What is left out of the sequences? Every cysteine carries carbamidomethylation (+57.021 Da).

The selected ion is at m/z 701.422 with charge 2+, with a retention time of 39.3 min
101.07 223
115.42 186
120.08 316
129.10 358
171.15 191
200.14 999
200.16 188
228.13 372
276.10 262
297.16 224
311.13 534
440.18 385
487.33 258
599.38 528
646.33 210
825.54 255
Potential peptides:
* NISYVLLPILEK (90%)
Molecular formula: C67H112N14O18
Calculated mass: 1400.8279 Da
Intensity explained: 50%
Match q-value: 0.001
Protein: EXS domain-containing protein (H312_01754, A0A059F0H8)
Location: 263-274
Taxon: Anncaliia algerae
Peak labels:
m/z 599.38: y5
m/z 825.54: y7
m/z 228.13: b2
m/z 129.10: y1-H2O
m/z 297.16: b3-H2O
m/z 200.14: a2

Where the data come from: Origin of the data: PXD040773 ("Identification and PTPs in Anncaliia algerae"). The sample was taken from Anncaliia algerae. The study sought new polar tube proteins of the microsporidian Anncaliia algerae. Polar tubes were purified from germinated spores, and their proteins were extracted in three ways (total extract, SDS extract, and sequential SDS then DTT extract) and identified by LC-MS/MS. Spores germinated 2 h at 20 °C; polar tubes sonicated and purified by centrifugation; proteins extracted (total SDS/DTT, SDS, or sequential SDS then DTT), trypsin digested; nano-LC C18, Q Exactive HF-X, data-dependent acquisition, Mascot search. Digestion was done with trypsin. Method used for fragmentation: HCD.